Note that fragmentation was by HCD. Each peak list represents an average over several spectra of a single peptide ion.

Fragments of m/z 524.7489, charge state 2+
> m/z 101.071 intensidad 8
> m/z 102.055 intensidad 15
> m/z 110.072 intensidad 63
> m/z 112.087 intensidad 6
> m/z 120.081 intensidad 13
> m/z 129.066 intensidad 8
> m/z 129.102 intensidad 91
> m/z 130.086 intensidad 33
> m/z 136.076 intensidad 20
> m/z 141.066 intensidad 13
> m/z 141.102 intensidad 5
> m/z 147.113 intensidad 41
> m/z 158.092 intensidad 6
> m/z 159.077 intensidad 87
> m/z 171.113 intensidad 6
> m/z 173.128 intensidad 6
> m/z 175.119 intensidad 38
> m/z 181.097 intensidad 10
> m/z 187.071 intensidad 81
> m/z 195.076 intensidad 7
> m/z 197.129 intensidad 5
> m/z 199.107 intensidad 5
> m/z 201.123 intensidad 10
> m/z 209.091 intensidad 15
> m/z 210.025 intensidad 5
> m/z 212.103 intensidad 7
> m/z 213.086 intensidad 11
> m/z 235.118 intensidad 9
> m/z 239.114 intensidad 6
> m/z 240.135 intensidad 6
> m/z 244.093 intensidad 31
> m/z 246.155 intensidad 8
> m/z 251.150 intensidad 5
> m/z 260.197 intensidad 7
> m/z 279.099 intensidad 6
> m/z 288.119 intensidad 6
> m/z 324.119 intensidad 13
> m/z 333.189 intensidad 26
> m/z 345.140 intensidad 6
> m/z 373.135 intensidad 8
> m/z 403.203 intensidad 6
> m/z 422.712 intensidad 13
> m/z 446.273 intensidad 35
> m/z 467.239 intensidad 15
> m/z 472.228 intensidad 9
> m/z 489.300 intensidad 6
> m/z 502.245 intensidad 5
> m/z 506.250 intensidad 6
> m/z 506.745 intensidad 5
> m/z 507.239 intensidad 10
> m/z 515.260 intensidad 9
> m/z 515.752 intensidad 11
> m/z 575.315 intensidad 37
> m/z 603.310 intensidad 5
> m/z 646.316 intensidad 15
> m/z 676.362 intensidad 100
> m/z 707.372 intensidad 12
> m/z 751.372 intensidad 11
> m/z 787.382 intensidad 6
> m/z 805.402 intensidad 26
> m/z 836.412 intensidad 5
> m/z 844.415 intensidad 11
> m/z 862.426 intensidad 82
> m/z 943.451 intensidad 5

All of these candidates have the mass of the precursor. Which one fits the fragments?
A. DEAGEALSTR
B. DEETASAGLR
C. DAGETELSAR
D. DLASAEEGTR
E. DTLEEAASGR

The peptide is DAGETELSAR (C). Matched ions (b and y): 4 for A, 2 for B, 13 for C, 3 for D and 2 for E.

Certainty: firm, 99%
Fragment assignments: [(101.071, "int AG-CO"), (102.055, "E immonium"), (112.087, "R-NH3 immonium"), (129.066, "int AG"), (158.092, "y1-NH3"), (159.077, "a2"), (173.128, "int LS-CO"), (175.119, "y1"), (187.071, "b2"), (201.123, "int LS"), (244.093, "b3"), (246.155, "y2"), (288.119, "int GET"), (333.189, "y3"), (345.140, "a4"), (373.135, "b4"), (403.203, "y7^2+"), (422.712, "y8-H2O^2+"), (446.273, "y4"), (467.239, "y9^2+"), (575.315, "y5"), (676.362, "y6"), (805.402, "y7"), (844.415, "y8-H2O"), (862.426, "y8")]